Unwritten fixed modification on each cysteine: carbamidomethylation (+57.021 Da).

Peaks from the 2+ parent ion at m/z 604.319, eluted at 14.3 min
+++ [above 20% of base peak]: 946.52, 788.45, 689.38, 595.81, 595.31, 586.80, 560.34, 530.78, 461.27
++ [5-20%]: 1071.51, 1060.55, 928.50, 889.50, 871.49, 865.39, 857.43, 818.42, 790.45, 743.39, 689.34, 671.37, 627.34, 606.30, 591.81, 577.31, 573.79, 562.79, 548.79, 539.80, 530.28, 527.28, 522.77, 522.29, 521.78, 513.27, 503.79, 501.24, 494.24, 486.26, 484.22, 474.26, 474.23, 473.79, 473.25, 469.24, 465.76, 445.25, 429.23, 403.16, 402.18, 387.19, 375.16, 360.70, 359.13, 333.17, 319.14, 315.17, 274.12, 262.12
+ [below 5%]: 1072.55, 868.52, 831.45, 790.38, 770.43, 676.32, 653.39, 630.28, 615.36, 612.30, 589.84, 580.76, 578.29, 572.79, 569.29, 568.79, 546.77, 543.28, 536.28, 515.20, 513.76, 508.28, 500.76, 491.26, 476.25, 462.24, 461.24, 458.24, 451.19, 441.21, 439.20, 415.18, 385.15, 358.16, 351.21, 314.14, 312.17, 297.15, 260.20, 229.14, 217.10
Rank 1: FNGTVEVKEGK (0.99)
PTMs: none
Backbone bonds with an ion: 8 of 10
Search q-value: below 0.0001
Protein match: Glyceraldehyde-3-phosphate dehydrogenase (gapA, A0A1G5HCQ8)
Location: 55-65
Order not fixed by the main ion series: E9-K11
Peak labels: 262.12 [b_2] | 315.17 [y_3-H2O] | 319.14 [b_3] | 333.17 [y_3] | 387.19 [internal-GTVE] | 402.18 [b_4-H2O] | 403.16 [b_4-NH3] | 429.23 [b_8-H2O 2+] | 445.25 [y_8 2+] | 461.27 [y_4] | 486.26 [internal-EVKE] | 494.24 [b_9-NH3 2+] | 501.24 [b_5-H2O] | 521.78 [y_10-H2O 2+] | 530.78 [y_10 2+] | 560.34 [y_5] | 595.31 [precursor-H2O 2+] | 595.81 [precursor-NH3 2+] | 630.28 [b_6-H2O] | 671.37 [y_6-H2O] | 689.38 [y_6] | 770.43 [y_7-H2O] | 788.45 [y_7] | 871.49 [y_8-H2O] | 889.50 [y_8] | 928.50 [y_9-H2O] | 946.52 [y_9] | 1060.55 [y_10]

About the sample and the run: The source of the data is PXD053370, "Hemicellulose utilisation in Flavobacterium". The biological material was derived from Flavobacterium sp. F52. For digestion, trypsin was used. Acquisition instrument: Orbitrap Fusion.